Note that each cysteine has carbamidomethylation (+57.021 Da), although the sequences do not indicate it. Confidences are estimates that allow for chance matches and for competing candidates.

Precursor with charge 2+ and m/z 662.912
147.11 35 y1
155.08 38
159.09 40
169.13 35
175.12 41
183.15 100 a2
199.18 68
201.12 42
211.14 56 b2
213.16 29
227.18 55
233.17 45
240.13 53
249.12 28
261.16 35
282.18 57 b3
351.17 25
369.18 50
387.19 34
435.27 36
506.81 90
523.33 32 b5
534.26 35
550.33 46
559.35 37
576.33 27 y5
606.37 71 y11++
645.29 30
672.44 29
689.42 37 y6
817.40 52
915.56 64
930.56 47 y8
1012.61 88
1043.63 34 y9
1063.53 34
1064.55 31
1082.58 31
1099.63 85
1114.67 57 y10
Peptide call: LPALQILLTNTK (0.99)
Molecular formula: C61H109N15O17 | Monoisotopic mass: 1323.8126 Da | Intensity explained: 30% | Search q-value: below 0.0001 | Neutral mass: 1323.809 Da

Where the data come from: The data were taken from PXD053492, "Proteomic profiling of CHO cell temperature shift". The origin of the sample is Cricetulus griseus. Protease used: trypsin. MS instrument: Orbitrap Eclipse | fragmentation: HCD.